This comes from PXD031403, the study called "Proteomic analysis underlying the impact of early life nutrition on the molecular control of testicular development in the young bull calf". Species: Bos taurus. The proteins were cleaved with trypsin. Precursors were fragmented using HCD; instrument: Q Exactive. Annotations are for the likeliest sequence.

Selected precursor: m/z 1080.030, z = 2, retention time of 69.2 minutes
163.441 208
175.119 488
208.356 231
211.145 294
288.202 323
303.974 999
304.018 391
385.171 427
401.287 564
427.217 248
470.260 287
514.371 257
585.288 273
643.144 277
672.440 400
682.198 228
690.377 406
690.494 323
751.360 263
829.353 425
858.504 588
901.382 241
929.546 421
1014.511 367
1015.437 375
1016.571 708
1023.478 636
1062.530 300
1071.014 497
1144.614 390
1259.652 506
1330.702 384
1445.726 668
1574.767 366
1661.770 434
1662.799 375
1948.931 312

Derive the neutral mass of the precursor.
First m/z − 1.00728, then × 2: 2158.045 Da.

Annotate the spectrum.
175.119 → y1
288.202 → y2
401.287 → y3
514.371 → y4
672.440 → y6
858.504 → y8
929.546 → y9
1016.571 → y10
1144.614 → y11
1259.652 → y12
1330.702 → y13
1445.726 → y14
1574.767 → y15
1661.770 → y16
1948.931 → y19
1023.478 → y20 2+
211.145 → b2
427.217 → b4
585.288 → b6
829.353 → b8
1015.437 → b10
1071.014 → p-H2O 2+
385.171 → int(PTDA)

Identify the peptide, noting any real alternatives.
LPTDASEDADQSAGESAILLR (confident, 99%)

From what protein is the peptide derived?
Coiled-coil domain-containing protein 22 (CCDC22, Q1RMI8), residues 108 to 128.